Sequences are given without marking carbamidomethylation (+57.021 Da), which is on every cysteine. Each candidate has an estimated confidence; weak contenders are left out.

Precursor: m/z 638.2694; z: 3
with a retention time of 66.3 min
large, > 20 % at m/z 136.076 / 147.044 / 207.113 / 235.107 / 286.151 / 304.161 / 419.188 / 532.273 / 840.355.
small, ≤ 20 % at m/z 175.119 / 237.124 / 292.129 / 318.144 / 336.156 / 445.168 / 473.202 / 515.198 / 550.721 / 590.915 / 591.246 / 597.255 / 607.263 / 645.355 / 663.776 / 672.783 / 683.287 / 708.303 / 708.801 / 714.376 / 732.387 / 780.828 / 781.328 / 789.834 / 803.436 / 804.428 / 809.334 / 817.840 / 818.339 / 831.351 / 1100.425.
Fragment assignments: 175.119 -> y1 | 304.161 -> y2 | 419.188 -> y3 | 532.273 -> y4 | 645.355 -> y5 | 732.387 -> y6 | 235.107 -> b2 | 336.156 -> b3 | 286.151 -> y2-H2O | 714.376 -> y6-H2O | 318.144 -> b3-H2O | 683.287 -> b6-H2O | 207.113 -> a2 | 136.076 -> imm(Y)
Best candidate: YATYAMLAGDASILDER with an iron(III) ion in place of three protons (+52.911 Da) (unlocalised)
Confidence in the match: 90%
Alternative assignments: none close

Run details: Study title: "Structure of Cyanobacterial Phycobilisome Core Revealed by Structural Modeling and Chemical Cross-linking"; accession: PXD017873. Sample source (organism): Synechocystis sp. PCC 6803 substr. GT-S. Conditions of this sample: treatment: BS3 chemical cross-linking. Digestion protease: trypsin. The spectra were recorded on Q Exactive HF.